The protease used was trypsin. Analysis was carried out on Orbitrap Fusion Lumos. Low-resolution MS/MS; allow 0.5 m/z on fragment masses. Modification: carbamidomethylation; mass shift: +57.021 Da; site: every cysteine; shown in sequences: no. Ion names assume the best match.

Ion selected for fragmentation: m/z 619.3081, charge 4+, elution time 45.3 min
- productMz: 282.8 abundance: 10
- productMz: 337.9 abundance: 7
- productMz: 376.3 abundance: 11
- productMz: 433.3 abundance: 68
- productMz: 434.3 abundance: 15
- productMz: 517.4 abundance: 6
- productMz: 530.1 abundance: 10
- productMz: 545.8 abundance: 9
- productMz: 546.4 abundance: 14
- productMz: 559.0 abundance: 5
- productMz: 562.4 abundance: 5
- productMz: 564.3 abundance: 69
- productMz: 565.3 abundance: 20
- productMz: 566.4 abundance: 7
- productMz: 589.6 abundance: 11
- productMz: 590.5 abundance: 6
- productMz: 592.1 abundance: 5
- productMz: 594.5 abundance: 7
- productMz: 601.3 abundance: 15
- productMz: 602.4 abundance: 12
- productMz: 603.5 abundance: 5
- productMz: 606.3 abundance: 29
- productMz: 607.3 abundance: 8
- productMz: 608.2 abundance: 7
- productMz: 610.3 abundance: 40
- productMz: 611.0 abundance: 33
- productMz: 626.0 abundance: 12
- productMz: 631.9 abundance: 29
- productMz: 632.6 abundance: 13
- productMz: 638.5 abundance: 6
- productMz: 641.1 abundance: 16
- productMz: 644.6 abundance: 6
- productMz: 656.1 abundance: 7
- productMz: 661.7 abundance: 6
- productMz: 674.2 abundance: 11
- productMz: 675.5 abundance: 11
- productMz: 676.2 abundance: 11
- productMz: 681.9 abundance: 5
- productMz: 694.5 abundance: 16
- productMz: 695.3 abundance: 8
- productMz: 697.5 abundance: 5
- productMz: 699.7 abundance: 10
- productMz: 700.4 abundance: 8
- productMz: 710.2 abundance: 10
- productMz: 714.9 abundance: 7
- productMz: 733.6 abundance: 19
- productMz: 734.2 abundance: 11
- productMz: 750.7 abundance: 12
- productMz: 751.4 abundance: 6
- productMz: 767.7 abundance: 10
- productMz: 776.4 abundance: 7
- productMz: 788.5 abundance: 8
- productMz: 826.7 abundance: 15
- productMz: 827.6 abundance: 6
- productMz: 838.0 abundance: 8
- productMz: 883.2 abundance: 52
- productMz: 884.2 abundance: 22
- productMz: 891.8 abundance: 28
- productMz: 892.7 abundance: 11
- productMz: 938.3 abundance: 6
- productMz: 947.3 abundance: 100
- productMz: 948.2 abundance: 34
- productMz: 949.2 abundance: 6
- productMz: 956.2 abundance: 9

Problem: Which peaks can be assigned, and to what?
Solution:
376.3: y(3)
433.3: y(4)
564.3: y(5)
282.8: y(5) 2+
606.3: y(11) 2+
733.6: y(20) 3+
750.7: b(13) 2+
956.2: b(17) 2+
767.7: b(21) 3+
632.6: b(11) 2+ or y(17) 3+
434.3: y(4) 13C
565.3: y(5) 13C

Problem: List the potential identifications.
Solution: {"EFTDSQLQEGKHVIGLQMGSNR": "secure, 99%"}

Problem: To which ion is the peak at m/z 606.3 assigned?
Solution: Assignment for m/z 606.3: y(11) 2+, i.e. the last 11 residues (HVIGLQMGSNR), charge 2+.

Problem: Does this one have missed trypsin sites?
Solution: 1 found, after K11.

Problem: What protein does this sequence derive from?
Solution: Transgelin (Tagln, P31232), residues 162 to 183.

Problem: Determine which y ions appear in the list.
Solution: y3, y4, y5, y11 and y20.